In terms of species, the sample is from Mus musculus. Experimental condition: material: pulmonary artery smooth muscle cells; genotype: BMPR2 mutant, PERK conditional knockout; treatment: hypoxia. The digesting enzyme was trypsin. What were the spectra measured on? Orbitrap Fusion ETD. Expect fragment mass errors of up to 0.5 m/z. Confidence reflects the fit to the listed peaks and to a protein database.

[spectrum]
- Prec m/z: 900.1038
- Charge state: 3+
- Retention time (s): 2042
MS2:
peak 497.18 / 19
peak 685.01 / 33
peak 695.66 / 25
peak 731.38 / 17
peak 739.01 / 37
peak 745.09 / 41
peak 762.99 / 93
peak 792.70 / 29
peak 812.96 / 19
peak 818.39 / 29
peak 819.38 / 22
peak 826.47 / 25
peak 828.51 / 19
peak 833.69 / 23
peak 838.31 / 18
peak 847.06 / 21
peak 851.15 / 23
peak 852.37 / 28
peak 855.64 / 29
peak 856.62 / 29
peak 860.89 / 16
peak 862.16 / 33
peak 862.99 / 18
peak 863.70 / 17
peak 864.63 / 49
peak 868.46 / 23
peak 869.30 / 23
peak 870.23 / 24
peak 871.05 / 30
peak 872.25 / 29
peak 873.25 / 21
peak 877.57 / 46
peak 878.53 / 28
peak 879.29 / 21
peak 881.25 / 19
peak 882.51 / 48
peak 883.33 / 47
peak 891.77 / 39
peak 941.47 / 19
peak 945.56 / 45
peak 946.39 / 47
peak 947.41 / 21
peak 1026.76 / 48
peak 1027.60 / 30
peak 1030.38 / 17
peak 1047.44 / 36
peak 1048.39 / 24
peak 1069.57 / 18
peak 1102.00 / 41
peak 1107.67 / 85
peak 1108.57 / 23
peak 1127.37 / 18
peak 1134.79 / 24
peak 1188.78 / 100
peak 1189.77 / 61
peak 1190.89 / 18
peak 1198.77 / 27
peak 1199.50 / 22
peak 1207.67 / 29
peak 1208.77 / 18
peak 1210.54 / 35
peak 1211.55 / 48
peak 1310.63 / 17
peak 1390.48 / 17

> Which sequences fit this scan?
KRPDFASSGQWEVYTQSNGKEQR - 0.99

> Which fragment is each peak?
{"497.18": "b4", "695.66": "b12++", "731.38": "y6", "745.09": "b13++", "812.96": "y13++", "818.39": "y7", "826.47": "b14++", "946.39": "y8 or b9", "1030.38": "y9-NH3", "1047.44": "y9", "1048.39": "y9 iso1", "1102.00": "y19++", "1198.77": "b21++ or y21-H2O++", "1207.67": "y21++", "1210.54": "y10"}

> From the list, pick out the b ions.
b4, b12, b13 and b14.

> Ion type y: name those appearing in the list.
y6, y7, y9, y10, y13, y19 and y21.

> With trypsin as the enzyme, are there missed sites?
Missed cleavage count: 2; located after K1 and K20.

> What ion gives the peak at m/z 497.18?
mz=497.18; ion=b4; description=the first 4 residues (KRPD), charge 1+